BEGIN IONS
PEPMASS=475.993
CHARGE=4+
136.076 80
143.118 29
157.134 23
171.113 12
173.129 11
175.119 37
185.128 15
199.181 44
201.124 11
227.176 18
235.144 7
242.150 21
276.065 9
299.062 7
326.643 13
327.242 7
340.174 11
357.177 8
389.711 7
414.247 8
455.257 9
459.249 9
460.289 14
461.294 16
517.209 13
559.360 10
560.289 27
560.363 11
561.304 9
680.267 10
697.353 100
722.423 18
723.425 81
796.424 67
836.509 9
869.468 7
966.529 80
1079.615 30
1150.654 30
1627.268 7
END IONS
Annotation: 136.076 immonium Y; 143.118 int LG-28; 157.134 int AL-28; 171.113 int LG; 175.119 y1; 185.128 int AL; 242.150 b2; 276.065 int DC[Carbamidomethyl]; 340.174 y5-18^2+; 357.177 b3; 389.711 y6-18^2+; 455.257 y7^2+; 459.249 y3; 517.209 b4; 560.289 y4; 680.267 b5; 697.353 y5; 796.424 y6; 966.529 y8; 1079.615 y9; 1150.654 y10
Suggested sequence: LQDC[Carbamidomethyl]YAALGIVHTHFR
P(correct): 99%
Chemical formula: C85H129N25O23S; Observed mass: 1899.943 Da; Stretches of unproven order: L1-Q2, H14-F15

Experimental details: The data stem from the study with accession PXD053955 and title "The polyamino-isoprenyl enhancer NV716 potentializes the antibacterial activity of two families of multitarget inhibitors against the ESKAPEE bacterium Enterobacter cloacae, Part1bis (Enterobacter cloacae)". This sample is of Enterobacter cloacae origin. The peptides come from proteins digested with trypsin. Measured on Q Exactive Plus. The peak lists were processed by MaxQuant, which moves fragments of known charge to their 1+ m/z.